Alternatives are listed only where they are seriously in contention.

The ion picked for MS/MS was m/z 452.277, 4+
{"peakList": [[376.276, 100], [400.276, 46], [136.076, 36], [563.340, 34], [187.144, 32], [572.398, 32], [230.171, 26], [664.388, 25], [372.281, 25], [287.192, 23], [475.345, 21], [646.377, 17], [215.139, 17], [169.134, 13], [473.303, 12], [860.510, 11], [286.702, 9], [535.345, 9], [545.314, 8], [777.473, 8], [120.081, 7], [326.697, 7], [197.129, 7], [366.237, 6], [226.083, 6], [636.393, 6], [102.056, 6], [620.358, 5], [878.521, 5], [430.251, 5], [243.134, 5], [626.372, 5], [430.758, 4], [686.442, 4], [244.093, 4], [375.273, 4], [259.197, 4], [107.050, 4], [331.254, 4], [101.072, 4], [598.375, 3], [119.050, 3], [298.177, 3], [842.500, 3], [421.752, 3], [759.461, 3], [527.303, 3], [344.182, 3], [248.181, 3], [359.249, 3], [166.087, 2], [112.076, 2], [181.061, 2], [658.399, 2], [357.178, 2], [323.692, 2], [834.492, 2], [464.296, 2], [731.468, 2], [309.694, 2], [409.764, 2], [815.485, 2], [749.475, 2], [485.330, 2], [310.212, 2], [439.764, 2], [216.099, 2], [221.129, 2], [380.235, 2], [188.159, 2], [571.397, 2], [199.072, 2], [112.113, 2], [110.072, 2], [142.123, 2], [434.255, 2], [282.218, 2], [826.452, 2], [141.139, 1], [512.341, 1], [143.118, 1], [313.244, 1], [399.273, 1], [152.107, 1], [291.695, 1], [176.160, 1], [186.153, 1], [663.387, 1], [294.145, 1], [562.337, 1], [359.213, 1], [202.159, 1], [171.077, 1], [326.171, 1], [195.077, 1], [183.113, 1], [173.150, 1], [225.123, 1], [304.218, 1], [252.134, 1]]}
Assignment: (+229.16)-GIYTLTLENPVK(+229.16) (99%)
Formula: C78[13C]8H142N16[15N]2O23
Theoretical neutral mass: 1805.0704 Da
Explained intensity: 77%
Bond coverage: 11 of 11
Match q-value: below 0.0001
Source protein: Titin (Ttn, A2ASS6)
Observed mass: 1805.079 Da
Order taken from the database: none
Peak identities:
y1 +K(+229.16)	376.276
y2 +V	475.345
y3 +P	572.398
y3++	286.702
y4 +N	686.442
y5 +E	815.485
b1 +(+229.16)-G	287.192
b2 +I	400.276
b3 +Y	563.340
b4 +T	664.388
b5 +L	777.473
b6 +T	878.521
y1-NH3	359.249
b4-H2O	646.377
b5-H2O	759.461
b6-H2O	860.510
a1	259.197
a2	372.281
a3	535.345
a4	636.393
a5	749.475
int. PV-CO	169.134
int. TL-CO	187.144
int. PV	197.129
int. TL	215.139
int. EN-CO	216.099
int. LE-H2O	225.123
int. EN-H2O	226.083
int. LE	243.134
int. EN	244.093
int. TLE-H2O	326.171
int. TLE	344.182
int. LEN	357.178
E immonium	102.056
Y immonium	136.076
whole tag	230.171

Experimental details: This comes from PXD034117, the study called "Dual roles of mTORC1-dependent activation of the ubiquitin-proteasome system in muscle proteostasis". The sample originates from Mus musculus. The sample: material: skeletal muscle. Proteolytic enzyme: trypsin. Acquisition was done on Q Exactive HF.